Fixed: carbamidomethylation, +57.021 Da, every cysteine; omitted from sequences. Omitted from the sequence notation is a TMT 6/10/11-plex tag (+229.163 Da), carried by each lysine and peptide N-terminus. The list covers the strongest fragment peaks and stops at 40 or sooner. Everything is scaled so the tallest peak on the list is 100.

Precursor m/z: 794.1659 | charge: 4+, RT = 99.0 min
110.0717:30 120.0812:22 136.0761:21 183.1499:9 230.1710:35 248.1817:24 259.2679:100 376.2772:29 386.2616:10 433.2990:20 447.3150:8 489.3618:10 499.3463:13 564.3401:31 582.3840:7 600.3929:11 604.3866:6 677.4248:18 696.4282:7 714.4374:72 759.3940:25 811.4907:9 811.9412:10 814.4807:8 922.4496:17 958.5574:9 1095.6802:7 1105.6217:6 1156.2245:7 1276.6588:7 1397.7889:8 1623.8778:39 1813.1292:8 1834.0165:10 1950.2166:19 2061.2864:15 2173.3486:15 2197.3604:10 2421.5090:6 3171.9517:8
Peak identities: [(110.0717, "immonium H"), (120.0812, "immonium F"), (230.1710, "cleaved tag"), (376.2772, "y1"), (386.2616, "b2"), (433.2990, "y2"), (499.3463, "b3"), (564.3401, "y3"), (582.3840, "b4-H2O"), (600.3929, "b4"), (677.4248, "y4"), (696.4282, "b5-H2O"), (714.4374, "b5"), (811.4907, "b6"), (814.4807, "y5"), (958.5574, "b7"), (1105.6217, "b8"), (1276.6588, "y9")]
Sequences that fit:
1) GVITNPFFLTPDHQ[Deamidated]VFDAEHLMGK selected as M+1 (70%)
Neutral mass: 3172.634 Da (M+1 peak)

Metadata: The sample was obtained from Bacillus subtilis PY79. The study asks how metabolic differentiation during sporulation, which depends on the mdfA (yjbA) gene, affects the proteome of mature Bacillus subtilis spores. Wild-type and mdfA deletion spores were labelled with two TMT10plex tags (129C and 130N), combined, and split into eight high-pH reversed-phase fractions. Conditions of this sample: strain: PY79; material: mature spores; extract: high pH reversed-phase peptide fraction; fraction: 6. Proteolysis: trypsin. The measurements were made on Orbitrap Fusion.